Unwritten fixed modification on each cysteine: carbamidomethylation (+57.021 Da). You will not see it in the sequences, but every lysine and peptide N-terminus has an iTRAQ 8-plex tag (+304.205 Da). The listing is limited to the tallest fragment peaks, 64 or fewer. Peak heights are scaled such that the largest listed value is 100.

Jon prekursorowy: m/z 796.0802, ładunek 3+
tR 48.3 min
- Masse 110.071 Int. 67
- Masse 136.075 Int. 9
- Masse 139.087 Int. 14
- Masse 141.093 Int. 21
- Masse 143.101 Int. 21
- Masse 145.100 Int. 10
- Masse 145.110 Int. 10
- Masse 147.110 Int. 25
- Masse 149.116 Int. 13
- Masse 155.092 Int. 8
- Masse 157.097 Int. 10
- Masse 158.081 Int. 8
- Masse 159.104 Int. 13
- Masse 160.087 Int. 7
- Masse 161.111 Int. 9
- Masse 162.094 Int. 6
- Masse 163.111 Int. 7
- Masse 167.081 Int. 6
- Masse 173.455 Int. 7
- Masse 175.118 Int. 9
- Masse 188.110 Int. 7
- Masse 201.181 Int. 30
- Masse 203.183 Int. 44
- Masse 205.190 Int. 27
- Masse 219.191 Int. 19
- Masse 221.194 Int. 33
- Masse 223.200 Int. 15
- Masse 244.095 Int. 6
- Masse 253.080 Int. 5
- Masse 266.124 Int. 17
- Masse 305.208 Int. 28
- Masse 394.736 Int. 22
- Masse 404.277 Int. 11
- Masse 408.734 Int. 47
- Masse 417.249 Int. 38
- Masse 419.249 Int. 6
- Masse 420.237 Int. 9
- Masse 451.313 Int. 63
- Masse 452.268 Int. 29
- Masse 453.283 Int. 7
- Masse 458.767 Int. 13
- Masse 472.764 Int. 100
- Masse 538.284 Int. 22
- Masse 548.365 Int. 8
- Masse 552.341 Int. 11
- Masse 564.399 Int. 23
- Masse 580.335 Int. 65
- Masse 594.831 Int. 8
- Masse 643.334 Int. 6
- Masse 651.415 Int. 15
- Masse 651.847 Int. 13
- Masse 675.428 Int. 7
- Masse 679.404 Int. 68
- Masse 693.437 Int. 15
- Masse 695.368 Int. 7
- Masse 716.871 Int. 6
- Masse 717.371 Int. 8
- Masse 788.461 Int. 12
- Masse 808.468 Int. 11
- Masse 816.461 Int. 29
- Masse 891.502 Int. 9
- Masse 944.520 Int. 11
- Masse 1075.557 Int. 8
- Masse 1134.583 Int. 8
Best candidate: FQVHQMLNEM[+15.9949]DELK
Confidence in the match: 99%
Alternatives: none close
Modifications: oxidation on M10; Calculated monoisotopic mass: 2385.2282 Da; Intensity explained: 51%; Backbone bonds with an ion: 11 of 13; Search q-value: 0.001; Stretches of unproven order: F1-Q2, E9-M10
Identified fragments: 472.764 b5++, 679.404 b3, 110.071 immonium H, 580.335 b2, 451.313 y1, 408.734 b4++, 816.461 b4, 564.399 y2, 538.284 b6++, 266.124 int(HQ), 693.437 y3, 651.415 a3, 651.847 b8++, 808.468 y4, 552.341 a2, 944.520 b5, 891.502 y5-CH4SO, 594.831 b7++, 1075.557 b6, 1134.583 y7-CH4SO, 675.428 y3-H2O, 643.334 b8-NH3++

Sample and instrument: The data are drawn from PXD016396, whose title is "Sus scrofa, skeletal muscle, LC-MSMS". Sample species: Sus scrofa domesticus. Sample details: run type: fraction series; strain: Duroc x Landrace x Large White crossbred; material: longissimus dorsi skeletal muscle; multiplexed diets: control (1.31% lysine), lysine deficiency (0.83% lysine), lysine rescue, pooled reference; fraction: 12. Digested with trypsin. Instrument: Orbitrap Fusion; fragmentation: HCD.